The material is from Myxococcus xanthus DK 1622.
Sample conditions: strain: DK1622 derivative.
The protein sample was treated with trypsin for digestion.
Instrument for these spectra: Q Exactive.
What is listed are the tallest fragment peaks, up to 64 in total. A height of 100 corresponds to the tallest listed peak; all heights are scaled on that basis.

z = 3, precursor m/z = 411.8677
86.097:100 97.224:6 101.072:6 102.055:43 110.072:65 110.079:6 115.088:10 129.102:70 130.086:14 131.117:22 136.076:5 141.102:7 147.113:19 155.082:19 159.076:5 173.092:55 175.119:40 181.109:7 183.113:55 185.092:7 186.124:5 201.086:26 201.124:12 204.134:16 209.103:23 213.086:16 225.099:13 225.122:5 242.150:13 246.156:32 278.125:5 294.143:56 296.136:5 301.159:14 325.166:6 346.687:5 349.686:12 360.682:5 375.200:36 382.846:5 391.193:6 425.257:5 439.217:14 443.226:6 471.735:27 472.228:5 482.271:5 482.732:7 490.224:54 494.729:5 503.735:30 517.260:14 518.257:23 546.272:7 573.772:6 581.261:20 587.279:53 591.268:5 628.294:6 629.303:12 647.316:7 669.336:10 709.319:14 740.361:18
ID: KVM[Oxidation]GGGTPDEAR (prob. 99%)
Calculated mass: 1232.5819 Da | Precursor mass error: -0.5 ppm | Intensity explained: 29% | Bonds covered: 6 of 11 | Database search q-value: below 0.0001 | From protein: glutathione transferase (MXAN_1427, Q1DCD9) | Location: 119-130 | Neutral mass: 1232.581 Da | Stretches of unproven order: K1-M3, D9-E10
Identified fragments:
294.143	y5^2
490.224	y4
587.279	y5
102.055	immonium E
175.119	y1
375.200	b3
246.156	y2
629.303	b7-H2O
546.272	b6
647.316	b7
482.271	b6-CH4SO
494.729	b10^2
472.228	b5-NH3